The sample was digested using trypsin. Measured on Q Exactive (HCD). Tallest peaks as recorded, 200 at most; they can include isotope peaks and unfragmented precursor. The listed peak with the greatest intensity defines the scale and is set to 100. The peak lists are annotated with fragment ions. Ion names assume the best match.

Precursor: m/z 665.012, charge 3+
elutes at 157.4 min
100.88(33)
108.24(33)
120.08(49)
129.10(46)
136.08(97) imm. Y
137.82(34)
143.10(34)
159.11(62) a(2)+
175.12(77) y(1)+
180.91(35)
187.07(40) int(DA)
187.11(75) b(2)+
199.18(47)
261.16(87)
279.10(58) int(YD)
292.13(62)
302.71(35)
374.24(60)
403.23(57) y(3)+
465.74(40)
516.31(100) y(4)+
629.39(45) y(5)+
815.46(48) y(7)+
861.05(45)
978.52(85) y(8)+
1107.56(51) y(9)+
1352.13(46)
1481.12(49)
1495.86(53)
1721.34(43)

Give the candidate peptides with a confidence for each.
VSDDDKLIEYDALLLDR - firm

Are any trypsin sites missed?
Uncut after K6; total 1.

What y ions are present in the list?
y1, y3, y4, y5, y7, y8 and y9.